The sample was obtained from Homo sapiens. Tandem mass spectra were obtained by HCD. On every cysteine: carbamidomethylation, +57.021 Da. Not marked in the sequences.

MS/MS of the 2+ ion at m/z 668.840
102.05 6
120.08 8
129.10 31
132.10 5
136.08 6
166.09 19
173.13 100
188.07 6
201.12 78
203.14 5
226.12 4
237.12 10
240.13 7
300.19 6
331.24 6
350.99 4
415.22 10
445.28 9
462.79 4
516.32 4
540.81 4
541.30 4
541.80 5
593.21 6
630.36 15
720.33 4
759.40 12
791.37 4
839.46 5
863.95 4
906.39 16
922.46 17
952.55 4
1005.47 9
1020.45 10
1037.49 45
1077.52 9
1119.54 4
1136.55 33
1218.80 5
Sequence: SLVDYENANKAL [firm, 99%]
Monoisotopic mass: 1335.6670 Da; Intensity explained: 68%; Stretches of unproven order: S1-L2
Matched peaks: 132.10 -> y1 | 203.14 -> y2 | 331.24 -> y3 | 445.28 -> y4 | 516.32 -> y5 | 630.36 -> y6 | 759.40 -> y7 | 922.46 -> y8 | 1037.49 -> y9 | 1136.55 -> y10 | 201.12 -> b2 | 300.19 -> b3 | 415.22 -> b4 | 1020.45 -> y9-NH3 | 1119.54 -> y10-NH3 | 173.13 -> a2 | 102.05 -> Imm-E | 136.08 -> Imm-Y